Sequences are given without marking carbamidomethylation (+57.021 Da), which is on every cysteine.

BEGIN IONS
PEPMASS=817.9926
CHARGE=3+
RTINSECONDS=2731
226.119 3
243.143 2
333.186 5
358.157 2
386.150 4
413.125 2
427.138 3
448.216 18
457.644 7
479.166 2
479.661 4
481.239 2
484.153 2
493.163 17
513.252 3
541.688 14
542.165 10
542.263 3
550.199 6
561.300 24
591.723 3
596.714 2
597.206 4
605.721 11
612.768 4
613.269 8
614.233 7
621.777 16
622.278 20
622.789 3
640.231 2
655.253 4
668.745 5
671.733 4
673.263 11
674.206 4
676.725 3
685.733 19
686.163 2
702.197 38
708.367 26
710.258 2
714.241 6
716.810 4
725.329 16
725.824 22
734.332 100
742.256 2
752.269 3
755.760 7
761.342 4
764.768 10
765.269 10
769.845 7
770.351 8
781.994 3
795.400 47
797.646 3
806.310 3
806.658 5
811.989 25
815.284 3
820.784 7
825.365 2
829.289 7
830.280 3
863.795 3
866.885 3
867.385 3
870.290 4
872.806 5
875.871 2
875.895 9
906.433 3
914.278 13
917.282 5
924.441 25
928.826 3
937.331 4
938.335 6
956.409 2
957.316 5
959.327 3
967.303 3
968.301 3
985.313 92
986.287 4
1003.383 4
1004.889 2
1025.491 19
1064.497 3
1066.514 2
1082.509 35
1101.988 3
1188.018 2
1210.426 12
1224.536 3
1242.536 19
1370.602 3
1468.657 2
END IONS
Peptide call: DCHECPDAPQCGTESFLDASR
Certainty: 99%
Elemental formula: C97H146N30O39S3
Calculated mass: 2450.9526 Da
Error: +1.4 ppm
Backbone bonds with an ion: 15 of 20
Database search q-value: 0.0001
Neutral mass: 2450.956 Da
Order not fixed by the main ion series: D1-H3, P6-D7, A19-R21
Peak labels:
y13(2+)	734.332
b8	985.313
y7	795.400
b5	702.197
y10	1082.509
y6	708.367
y8	924.441
precursor-H2O(3+)	811.989
y5	561.300
y13-NH3(2+)	725.824
y11(2+)+i	622.278
y11	1242.536
y9	1025.491
b11(2+)	685.733
y4	448.216
b8(2+)	493.163
y13-H2O(2+)	725.329
y11(2+)	621.777
b9(2+)	541.688
b7	914.278
b10	1210.426
b10(2+)	605.721
int(PQCGTE)	673.263
b13(2+)+i	765.269
b4	542.165
b13(2+)	764.768
y16(2+)	875.895
y14(2+)+i	770.351
y11-NH3(2+)	613.269
y14(2+)	769.845
b14-NH3(2+)	820.784
b14(2+)	829.289
b13-H2O(2+)	755.760
b7(2+)	457.644
b12(2+)	714.241
b15(2+)	872.806
a8	957.316
y3	333.186
int(PQC)	386.150
y11-H2O(2+)	612.768
y14-NH3(2+)	761.342
a5	674.206
b10-NH3(2+)	597.206
b16-H2O(2+)	937.331
y16-NH3(2+)	867.385
y8-H2O	906.433
int(PQ)	226.119
b8-H2O+i	968.301
y16-H2O(2+)	866.885
y9(2+)	513.252
y11-H2O	1224.536
int(CHE)	427.138
y10-H2O	1064.497
b15-H2O(2+)	863.795
b8-H2O	967.303
y12	1370.602
b11-H2O(2+)	676.725
b8-H2O(2+)	484.153
b3	413.125
b10-H2O(2+)	596.714

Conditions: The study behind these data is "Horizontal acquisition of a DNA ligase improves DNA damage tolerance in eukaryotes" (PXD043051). The sample under study is from Adineta vaga. The sample: material: whole animal soluble protein extract. Peptides were generated by digestion with trypsin. Run on timsTOF Pro.